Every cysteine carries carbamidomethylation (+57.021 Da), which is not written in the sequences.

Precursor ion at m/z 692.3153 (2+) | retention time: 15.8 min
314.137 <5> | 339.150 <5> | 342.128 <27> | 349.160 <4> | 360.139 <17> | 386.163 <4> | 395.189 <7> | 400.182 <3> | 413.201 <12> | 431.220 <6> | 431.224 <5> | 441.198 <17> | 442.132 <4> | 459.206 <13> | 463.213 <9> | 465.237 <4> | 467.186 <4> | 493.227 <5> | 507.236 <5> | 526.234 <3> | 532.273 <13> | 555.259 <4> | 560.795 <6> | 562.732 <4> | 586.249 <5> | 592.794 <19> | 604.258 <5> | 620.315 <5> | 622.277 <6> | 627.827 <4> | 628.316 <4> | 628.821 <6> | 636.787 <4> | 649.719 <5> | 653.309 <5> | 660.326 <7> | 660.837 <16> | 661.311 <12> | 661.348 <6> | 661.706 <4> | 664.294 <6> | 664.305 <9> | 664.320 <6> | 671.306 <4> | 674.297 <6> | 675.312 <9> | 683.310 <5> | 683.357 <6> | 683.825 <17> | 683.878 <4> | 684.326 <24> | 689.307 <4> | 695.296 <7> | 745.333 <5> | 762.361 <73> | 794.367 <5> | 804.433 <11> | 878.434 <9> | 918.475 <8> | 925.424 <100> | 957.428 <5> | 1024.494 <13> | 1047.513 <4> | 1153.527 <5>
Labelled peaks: b3-H2O at 342.128 | b3 at 360.139 | NGVD internal at 386.163 | ENGV internal at 400.182 | b4-H2O at 441.198 | b4 at 459.206 | y8++ at 463.213 | TEVY internal at 493.227 | y5 at 532.273 | b5-H2O at 604.258 | b5 at 622.277 | y6 at 661.311 | parent-H2O++ at 683.310 | y7-NH3 at 745.333 | y7 at 762.361 | y8 at 925.424 | y9 at 1024.494 | y10 at 1153.527
Candidates, best first:
- ETEVYTENGVDK 99%
Modifications: none; Calculated monoisotopic mass: 1382.6202 Da; Precursor error: -3.0 ppm; Bond coverage: 6 of 11; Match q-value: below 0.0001; Precursor neutral mass: 1382.616 Da; Residues whose order the peaks leave open: E1-T2, N8-K12
Probable co-eluting peptide: EAHENLAIAM[Oxidation]NR [z=2] - b4 at 467.186 | y4 at 507.236 | y5 at 620.315 | y7 at 804.433 | b8 at 878.434 | y8 at 918.475

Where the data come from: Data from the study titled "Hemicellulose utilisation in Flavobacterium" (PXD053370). The origin of the sample is Flavobacterium sp. F52. Sample details: material: whole cells; medium: minimal A medium with glucose. The proteins were cleaved with trypsin. The instrument used was Orbitrap Fusion.